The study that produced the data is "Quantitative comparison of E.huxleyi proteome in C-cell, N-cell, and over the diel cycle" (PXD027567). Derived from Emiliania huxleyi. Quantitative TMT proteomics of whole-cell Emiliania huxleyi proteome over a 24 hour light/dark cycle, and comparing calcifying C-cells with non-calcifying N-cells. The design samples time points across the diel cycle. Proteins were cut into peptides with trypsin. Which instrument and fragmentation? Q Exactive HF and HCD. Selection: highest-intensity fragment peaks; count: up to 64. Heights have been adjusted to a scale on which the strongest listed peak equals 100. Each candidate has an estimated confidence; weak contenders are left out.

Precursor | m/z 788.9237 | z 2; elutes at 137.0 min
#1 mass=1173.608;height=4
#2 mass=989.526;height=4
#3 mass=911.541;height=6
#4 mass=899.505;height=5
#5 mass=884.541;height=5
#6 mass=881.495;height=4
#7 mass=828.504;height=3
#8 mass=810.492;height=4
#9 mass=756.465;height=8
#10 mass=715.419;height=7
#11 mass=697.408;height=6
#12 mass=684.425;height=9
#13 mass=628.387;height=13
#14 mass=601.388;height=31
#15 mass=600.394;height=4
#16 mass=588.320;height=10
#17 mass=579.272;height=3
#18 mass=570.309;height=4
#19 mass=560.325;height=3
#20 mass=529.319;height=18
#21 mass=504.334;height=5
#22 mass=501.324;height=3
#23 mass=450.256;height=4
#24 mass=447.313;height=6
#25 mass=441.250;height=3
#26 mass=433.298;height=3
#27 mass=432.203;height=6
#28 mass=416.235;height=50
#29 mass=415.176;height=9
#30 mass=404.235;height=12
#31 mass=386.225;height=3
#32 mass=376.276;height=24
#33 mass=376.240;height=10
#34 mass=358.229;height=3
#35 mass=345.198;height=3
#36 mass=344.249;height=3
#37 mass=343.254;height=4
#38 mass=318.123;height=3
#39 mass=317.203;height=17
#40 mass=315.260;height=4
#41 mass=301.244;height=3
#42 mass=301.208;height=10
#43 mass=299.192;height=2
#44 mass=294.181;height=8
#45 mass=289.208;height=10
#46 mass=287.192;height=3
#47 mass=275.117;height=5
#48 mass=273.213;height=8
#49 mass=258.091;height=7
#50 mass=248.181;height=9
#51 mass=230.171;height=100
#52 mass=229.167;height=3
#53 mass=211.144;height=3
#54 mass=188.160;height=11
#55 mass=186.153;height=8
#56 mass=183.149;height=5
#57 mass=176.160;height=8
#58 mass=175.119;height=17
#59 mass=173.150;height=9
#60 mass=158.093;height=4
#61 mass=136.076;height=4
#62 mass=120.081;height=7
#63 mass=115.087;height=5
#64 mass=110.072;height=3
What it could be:
#1 (+229.16)-SSPSPLTVFPC(+57.02)R: 99%
Modifications: a TMT 6/10/11-plex tag on the N-terminus and carbamidomethylation on C11
Monoisotopic mass: 1575.8282 Da
Mass error: +2.9 ppm
Bonds covered: 7 of 11
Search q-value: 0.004
Neutral mass: 1575.833 Da
Cleavage: one end was not made by the enzyme
Ion assignments:
immonium F: 120.08
y1-NH3: 158.09
y1: 175.12
intact tag: 230.17
a1: 289.21
b1: 317.20
y2-NH3: 318.12
a2: 376.24
b2-H2O: 386.23
b2: 404.24
y3-NH3: 415.18
y3: 432.20
a4: 560.33
b4-H2O: 570.31
y4: 579.27
b4: 588.32
b7-H2O: 881.50
b7: 899.51
y8: 989.53
y10: 1173.61